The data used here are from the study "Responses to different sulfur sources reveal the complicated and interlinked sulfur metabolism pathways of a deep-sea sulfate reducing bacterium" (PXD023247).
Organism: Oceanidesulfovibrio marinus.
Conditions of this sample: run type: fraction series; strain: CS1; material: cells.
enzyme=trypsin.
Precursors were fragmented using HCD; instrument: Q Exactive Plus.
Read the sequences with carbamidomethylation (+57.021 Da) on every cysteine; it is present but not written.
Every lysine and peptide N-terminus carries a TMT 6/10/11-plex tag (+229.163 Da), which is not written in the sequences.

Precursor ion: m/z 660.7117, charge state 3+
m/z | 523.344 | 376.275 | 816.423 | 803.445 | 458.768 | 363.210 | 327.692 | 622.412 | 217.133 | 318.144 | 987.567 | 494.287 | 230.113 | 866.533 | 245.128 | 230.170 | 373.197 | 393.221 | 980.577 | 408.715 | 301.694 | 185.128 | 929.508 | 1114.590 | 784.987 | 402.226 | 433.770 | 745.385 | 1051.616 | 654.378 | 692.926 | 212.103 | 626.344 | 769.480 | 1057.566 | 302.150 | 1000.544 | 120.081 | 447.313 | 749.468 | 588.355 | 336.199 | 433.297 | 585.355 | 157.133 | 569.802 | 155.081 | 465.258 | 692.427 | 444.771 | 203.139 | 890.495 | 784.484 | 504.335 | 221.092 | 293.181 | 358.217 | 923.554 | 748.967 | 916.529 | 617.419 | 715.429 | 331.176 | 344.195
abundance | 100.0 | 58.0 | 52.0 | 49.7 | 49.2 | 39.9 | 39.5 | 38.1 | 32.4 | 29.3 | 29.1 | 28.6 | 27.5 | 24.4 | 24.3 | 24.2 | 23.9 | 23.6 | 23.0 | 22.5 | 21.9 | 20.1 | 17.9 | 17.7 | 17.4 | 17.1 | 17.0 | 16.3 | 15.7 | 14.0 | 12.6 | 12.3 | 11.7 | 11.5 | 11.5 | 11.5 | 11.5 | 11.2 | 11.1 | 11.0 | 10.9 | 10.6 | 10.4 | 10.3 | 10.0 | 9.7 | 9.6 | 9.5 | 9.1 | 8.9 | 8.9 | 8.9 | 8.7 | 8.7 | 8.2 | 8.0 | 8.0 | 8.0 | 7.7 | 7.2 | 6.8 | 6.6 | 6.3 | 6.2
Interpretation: ALGNCAIAGGPFVFK
ID confidence: 0.99
Molecular formula: C86[13C]8H148N20[15N]2O22S | Precursor mass error: +3.2 ppm | Backbone bonds with an ion: 11 of 14 | Protein match: NADH-quinone oxidoreductase subunit B (nuoB, A0A6P1ZN19) | Protein's organism: Oceanidesulfovibrio marinus
Peak labels:
523.344: y2
376.275: y1
816.423: b6
622.412: y3
866.533: y5
230.170: whole tag
980.577: y7
929.508: b7
1114.590: b10
433.770: y5(2+)
745.385: b5
1051.616: y8
212.103: internal GGP
769.480: y4
1057.566: b9
302.150: internal GPF
1000.544: b8
120.081: immonium F
585.355: b4
923.554: y6
344.195: internal PFV